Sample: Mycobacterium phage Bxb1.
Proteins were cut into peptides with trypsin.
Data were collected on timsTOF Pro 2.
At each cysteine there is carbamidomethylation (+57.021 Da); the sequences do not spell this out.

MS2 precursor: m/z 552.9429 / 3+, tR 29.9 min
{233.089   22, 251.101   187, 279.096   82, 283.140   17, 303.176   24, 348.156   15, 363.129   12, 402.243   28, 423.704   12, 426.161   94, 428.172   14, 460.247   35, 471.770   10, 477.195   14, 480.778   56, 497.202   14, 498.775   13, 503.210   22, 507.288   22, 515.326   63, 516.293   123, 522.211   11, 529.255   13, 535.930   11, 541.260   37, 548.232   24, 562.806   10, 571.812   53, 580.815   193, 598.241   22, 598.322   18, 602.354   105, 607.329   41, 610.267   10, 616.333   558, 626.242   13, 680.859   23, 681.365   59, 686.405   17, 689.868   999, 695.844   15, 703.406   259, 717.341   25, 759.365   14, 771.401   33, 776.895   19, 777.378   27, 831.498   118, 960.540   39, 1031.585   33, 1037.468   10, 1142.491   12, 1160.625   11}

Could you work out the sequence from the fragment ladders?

The precursor appears at m/z 552.9429 with charge 3+; its neutral mass is 1655.807 Da.

Starting from water plus a proton (19.018), the y series reads from the C-terminus:
y2 303.176: +284.158 = a gap consistent with Q + R
y3 402.243: +99.067 = V
y4 515.326: +113.083 = L/I
y5 602.354: +87.028 = S
y6 703.406: +101.052 = T
y7 831.498: +128.092 = K
y8 960.540: +129.042 = E
y9 1031.585: +71.045 = A
y10 1160.625: +129.040 = E
From the end of the y ladder to the whole peptide (MH+): 496.19 = an open gap

b ladder (N-terminus first), start = proton (1.007):
b2 279.096: +278.089 = a gap consistent with D + Y, or M + M(+15.99)
b3 426.161: +147.065 = F
b4 497.202: +71.041 = A
b5 626.242: +129.040 = E
b 1142.491: +516.249 = an open gap

Putting the steps together: (278.089 Da)FAEAEKTSLV(284.158 Da). This is not a full sequence. Mass does not tell L from I, so L stands for either.

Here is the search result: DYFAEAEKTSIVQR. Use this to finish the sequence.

Gap 278.089 -> DY (278.090)
Gap 284.158 -> QR (284.160)
The peptide's calculated mass is 1655.816 Da.

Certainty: confident
Fragment matches:
303.176 y(2)
402.243 y(3)
515.326 y(4)
602.354 y(5)
703.406 y(6)
831.498 y(7)
960.540 y(8)
480.778 y(8)^2+
1031.585 y(9)
516.293 y(9)^2+
1160.625 y(10)
580.815 y(10)^2+
616.333 y(11)^2+
689.868 y(12)^2+
460.247 y(12)^3+
771.401 y(13)^2+
279.096 b(2)
426.161 b(3)
497.202 b(4)
626.242 b(5)
1142.491 b(10)
471.770 y(8)-H2O^2+
507.288 y(9)-H2O^2+
571.812 y(10)-H2O^2+
607.329 y(11)-H2O^2+
680.859 y(12)-H2O^2+
251.101 a(2)
348.156 int FAE